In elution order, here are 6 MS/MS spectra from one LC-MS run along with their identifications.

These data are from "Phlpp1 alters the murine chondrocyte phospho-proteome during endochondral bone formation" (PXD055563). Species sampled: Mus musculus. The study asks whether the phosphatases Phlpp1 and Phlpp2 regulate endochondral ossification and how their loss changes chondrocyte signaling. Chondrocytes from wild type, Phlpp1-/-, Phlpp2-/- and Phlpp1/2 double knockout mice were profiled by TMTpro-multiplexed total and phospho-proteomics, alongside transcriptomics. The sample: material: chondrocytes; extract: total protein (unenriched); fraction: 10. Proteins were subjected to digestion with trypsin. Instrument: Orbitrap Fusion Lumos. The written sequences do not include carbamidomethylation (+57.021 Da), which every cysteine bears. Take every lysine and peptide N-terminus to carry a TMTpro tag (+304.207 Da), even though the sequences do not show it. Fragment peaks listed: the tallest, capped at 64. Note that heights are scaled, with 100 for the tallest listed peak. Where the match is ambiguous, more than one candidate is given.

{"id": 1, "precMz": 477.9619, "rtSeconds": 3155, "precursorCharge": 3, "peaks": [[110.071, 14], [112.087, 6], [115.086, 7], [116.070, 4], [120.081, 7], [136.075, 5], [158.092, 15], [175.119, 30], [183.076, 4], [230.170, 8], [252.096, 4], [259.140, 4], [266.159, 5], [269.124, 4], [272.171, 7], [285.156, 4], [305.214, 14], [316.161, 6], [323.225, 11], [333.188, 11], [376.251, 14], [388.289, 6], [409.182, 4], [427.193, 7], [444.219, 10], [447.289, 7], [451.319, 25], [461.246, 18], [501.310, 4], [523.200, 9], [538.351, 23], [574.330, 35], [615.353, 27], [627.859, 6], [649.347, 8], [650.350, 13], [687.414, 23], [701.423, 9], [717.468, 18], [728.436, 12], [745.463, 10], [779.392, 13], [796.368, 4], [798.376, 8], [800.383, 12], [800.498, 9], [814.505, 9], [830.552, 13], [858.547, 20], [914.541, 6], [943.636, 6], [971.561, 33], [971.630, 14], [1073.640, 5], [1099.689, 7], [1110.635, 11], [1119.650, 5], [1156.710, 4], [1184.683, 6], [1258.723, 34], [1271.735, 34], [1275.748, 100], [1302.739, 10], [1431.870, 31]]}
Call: RGNLLLQGTR
Certainty: 99%
Also possible: nothing close
Monoisotopic mass: 1430.8642 Da
Fragment ions: {"112.087": "immonium R-NH3", "158.092": "y1-NH3", "175.119": "y1", "259.140": "y2-NH3", "285.156": "int(GNL)", "305.214": "cleaved tag", "316.161": "y3-NH3", "333.188": "y3", "444.219": "y4-NH3", "461.246": "y4", "501.310": "b2-NH3", "574.330": "y5", "615.353": "b3-NH3", "687.414": "y6", "717.468": "a4", "728.436": "b4-NH3", "745.463": "b4", "800.498": "y7", "830.552": "a5", "858.547": "b5", "914.541": "y8", "943.636": "a6", "971.561": "y9", "971.630": "b6", "1099.689": "b7", "1156.710": "b8", "1431.870": "parent"}

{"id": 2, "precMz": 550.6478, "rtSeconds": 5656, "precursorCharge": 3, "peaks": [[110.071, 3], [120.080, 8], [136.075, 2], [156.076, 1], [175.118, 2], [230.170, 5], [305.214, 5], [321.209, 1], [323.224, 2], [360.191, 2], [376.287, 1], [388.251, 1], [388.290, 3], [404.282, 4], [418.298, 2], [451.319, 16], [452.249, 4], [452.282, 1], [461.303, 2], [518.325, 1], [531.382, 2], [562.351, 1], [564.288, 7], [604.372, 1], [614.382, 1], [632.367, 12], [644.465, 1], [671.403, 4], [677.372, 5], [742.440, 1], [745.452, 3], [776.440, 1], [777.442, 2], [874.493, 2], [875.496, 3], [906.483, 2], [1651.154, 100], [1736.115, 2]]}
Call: VGGNIEVLGFNAR
Certainty: 99%
Also possible: nothing close
Monoisotopic mass: 1648.9221 Da
Fragment ions: {"120.080": "immonium F", "175.118": "y1", "305.214": "cleaved tag", "376.287": "a1", "404.282": "b1", "461.303": "b2", "518.325": "b3", "564.288": "y5", "604.372": "a4", "632.367": "b4", "677.372": "y6", "745.452": "b5", "776.440": "y7", "874.493": "b6"}

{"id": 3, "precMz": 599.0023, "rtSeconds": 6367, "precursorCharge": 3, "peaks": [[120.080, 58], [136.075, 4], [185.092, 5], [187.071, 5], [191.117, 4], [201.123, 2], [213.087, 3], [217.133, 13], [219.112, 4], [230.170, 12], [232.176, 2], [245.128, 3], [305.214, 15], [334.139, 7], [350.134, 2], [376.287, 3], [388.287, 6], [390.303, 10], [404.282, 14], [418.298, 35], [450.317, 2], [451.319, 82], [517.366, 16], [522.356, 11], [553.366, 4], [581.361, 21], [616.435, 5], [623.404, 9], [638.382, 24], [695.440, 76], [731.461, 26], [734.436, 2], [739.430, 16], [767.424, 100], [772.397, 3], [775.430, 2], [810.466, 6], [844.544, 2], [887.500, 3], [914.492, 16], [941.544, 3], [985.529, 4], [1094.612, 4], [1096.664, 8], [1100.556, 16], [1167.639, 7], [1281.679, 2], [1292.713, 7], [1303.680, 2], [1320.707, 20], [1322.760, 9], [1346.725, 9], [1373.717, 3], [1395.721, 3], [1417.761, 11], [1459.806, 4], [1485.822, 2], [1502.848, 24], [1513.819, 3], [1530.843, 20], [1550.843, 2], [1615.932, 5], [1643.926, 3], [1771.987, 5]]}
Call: LYGEFADPFK
Certainty: 99%
Also possible: nothing close
Monoisotopic mass: 1793.9849 Da
Fragment ions: {"120.080": "immonium F", "136.075": "immonium Y", "185.092": "int(DP-CO)", "187.071": "int(GE)", "191.117": "int(FA-CO)", "213.087": "int(DP)", "217.133": "int(PF-CO)", "219.112": "int(FA)", "245.128": "int(PF)", "305.214": "cleaved tag", "334.139": "int(GEF)", "350.134": "int(YGE)", "390.303": "a1", "418.298": "b1", "451.319": "y1", "553.366": "a2", "581.361": "b2", "638.382": "b3", "695.440": "y3", "739.430": "a4", "767.424": "b4", "810.466": "y4", "914.492": "b5", "985.529": "b6", "1100.556": "b7"}

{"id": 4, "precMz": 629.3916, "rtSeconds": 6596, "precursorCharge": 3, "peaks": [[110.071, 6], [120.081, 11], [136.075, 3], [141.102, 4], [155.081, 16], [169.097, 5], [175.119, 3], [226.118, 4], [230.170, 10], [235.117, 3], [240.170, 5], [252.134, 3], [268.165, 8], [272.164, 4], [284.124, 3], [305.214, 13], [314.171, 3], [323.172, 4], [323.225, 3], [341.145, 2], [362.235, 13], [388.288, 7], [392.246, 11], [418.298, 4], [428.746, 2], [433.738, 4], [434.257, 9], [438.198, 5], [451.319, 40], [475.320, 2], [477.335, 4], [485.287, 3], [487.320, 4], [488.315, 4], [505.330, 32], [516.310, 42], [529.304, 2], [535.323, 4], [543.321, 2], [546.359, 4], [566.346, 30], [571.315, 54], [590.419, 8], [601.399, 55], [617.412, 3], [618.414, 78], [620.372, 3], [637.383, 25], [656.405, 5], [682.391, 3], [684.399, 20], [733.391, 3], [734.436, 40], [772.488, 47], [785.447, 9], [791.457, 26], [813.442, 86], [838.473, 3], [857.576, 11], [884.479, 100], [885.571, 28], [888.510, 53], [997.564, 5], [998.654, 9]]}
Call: SLLPGLLPGPADK
Certainty: 99%
Also possible: nothing close
Monoisotopic mass: 1885.1534 Da
Fragment ions: {"141.102": "int(PA-CO)", "155.081": "int(PG)", "169.097": "int(PA)", "226.118": "int(GPA)", "252.134": "int(PGP)", "268.165": "int(LPG)", "284.124": "int(PAD)", "305.214": "cleaved tag", "323.172": "int(PGPA)", "341.145": "int(GPAD)", "392.246": "b1", "438.198": "int(PGPAD)", "451.319": "y1", "477.335": "a2", "487.320": "b2-H2O", "505.330": "b2", "535.323": "int(PGLLPG)", "566.346": "y2", "590.419": "a3", "618.414": "b3", "637.383": "y3", "734.436": "y4", "772.488": "b5", "791.457": "y5", "857.576": "a6", "885.571": "b6", "888.510": "y6", "998.654": "b7"}

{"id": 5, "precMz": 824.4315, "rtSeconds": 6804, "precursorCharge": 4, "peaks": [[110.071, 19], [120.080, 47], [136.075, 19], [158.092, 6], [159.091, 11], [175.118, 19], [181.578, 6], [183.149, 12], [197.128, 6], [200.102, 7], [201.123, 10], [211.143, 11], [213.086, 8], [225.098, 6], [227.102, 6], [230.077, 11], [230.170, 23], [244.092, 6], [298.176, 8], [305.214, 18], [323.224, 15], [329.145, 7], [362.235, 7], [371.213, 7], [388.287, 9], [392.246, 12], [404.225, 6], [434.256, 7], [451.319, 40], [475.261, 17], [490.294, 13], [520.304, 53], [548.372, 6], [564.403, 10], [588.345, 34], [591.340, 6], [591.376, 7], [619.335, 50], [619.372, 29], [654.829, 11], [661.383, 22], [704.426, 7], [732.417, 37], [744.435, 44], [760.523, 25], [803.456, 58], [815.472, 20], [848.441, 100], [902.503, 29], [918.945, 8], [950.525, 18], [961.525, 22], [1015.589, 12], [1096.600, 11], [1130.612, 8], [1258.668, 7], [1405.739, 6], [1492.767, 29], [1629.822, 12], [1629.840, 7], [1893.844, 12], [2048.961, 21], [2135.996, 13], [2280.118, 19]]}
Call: SQVNDLQATFSGIHSFQDLSAGVLAQTR
Certainty: 99%
Also possible: nothing close
Monoisotopic mass: 3293.6965 Da
Fragment ions: {"110.071": "immonium H", "120.080": "immonium F", "158.092": "y1-NH3", "175.118": "y1", "200.102": "int(QA)", "201.123": "int(LS)", "225.098": "int(HS)", "230.077": "int(ND)", "244.092": "int(QD)", "305.214": "cleaved tag", "329.145": "int(VND)", "392.246": "b1", "404.225": "y3", "475.261": "y4", "520.304": "b2", "588.345": "y5", "591.376": "a3", "619.372": "b3", "744.435": "y7", "815.472": "y8", "848.441": "b5", "902.503": "y9", "961.525": "b6", "1015.589": "y10", "1130.612": "y11", "1258.668": "y12", "1405.739": "y13", "1492.767": "y14", "1629.840": "y15", "2280.118": "b18"}

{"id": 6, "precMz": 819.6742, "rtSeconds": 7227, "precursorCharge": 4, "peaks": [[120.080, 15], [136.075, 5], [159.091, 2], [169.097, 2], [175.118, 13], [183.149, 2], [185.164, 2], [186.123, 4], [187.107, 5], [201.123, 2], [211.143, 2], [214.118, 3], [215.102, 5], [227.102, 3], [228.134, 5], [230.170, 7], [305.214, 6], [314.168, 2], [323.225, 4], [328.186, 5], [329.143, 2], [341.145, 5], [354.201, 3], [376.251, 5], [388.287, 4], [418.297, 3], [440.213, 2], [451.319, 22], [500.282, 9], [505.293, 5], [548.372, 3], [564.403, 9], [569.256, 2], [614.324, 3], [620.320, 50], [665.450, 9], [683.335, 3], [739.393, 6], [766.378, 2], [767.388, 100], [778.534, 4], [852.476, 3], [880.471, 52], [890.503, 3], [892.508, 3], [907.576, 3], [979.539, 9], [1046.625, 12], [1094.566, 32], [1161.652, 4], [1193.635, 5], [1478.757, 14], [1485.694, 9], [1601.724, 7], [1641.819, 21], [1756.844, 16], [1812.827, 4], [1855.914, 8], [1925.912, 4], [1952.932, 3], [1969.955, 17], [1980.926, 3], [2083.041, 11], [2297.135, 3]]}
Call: AEDFIVDVINVDYGMEDKNPIDR
Certainty: 99%
Also possible: nothing close
Monoisotopic mass: 3274.6677 Da
Fragment ions: {"120.080": "immonium F", "136.075": "immonium Y", "175.118": "y1", "183.149": "int(PI-CO)", "186.123": "int(NV-CO)", "187.107": "int(VD-CO)", "211.143": "int(PI)", "214.118": "int(NV)", "215.102": "int(VD)", "228.134": "int(IN)", "305.214": "cleaved tag", "314.168": "int(VDV)", "328.186": "int(IVD)", "329.143": "int(NVD)", "376.251": "b1", "440.213": "int(NPID)", "500.282": "y4", "505.293": "b2", "614.324": "y5", "620.320": "b3", "739.393": "a4", "766.378": "y17+++", "767.388": "b4", "852.476": "a5", "880.471": "b5", "979.539": "b6", "1046.625": "y6", "1094.566": "b7", "1161.652": "y7", "1193.635": "b8", "1478.757": "y10", "1641.819": "y11", "1756.844": "y12", "1855.914": "y13", "1952.932": "y14-NH3", "1969.955": "y14", "2083.041": "y15", "2297.135": "y17"}